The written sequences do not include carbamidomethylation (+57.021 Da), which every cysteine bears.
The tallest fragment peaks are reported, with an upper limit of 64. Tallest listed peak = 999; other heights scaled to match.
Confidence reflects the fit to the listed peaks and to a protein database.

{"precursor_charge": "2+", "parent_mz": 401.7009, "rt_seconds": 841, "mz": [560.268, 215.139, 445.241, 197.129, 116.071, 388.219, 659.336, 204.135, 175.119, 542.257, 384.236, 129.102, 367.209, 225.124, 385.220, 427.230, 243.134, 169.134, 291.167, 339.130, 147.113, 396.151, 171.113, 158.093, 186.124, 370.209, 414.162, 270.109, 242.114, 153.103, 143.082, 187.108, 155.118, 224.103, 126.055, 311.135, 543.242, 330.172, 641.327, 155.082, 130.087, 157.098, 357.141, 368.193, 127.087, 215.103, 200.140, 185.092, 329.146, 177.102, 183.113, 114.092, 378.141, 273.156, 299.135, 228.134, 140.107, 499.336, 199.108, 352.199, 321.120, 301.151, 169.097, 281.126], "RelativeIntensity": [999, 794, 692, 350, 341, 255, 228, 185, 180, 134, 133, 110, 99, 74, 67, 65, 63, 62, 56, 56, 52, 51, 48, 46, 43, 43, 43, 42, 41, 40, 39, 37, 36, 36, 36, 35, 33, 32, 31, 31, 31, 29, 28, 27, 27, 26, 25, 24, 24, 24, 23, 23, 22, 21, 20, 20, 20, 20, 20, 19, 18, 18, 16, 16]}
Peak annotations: [(147.113, "y1 +K"), (204.135, "y2 +G"), (291.167, "y3 +S"), (388.219, "y4 +P"), (445.241, "y5 +G"), (560.268, "y6 +D"), (659.336, "y7 +V"), (330.172, "y7²⁺"), (243.134, "b2 +[Acetyl]-TV"), (129.102, "y1-H2O"), (130.087, "y1-NH3"), (186.124, "y2-H2O"), (187.108, "y2-NH3"), (273.156, "y3-H2O"), (370.209, "y4-H2O"), (427.230, "y5-H2O"), (542.257, "y6-H2O"), (543.242, "y6-NH3"), (641.327, "y7-H2O"), (225.124, "b2-H2O"), (116.071, "a1"), (215.139, "a2"), (127.087, "internal-GP-CO"), (155.082, "internal-GP"), (157.098, "internal-PS-CO"), (185.092, "internal-PS"), (215.103, "internal-VD"), (224.103, "internal-GPS-H2O"), (242.114, "internal-GPS"), (270.109, "internal-DGP"), (299.135, "internal-GPSG"), (357.141, "internal-DGPS")]
Ranking:
- [Acetyl]-TVDGPSGK - 0.99
Calculated monoisotopic mass: 801.3868 Da; Mass error: +0.5 ppm; Matched intensity: 74%; Protein: Glyceraldehyde-3-phosphate dehydrogenase (GAPDH, P04406); Residues the ladder does not order: none

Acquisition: The sample comes from Homo sapiens. Sample conditions: clinical group: histologically normal; time: adult; material: retina; extract: SDS-PAGE gel protein fractionation; method: gel fractionation, LTQ Orbitrap Elite; fraction: 16. Digest: trypsin. Fragmentation by HCD.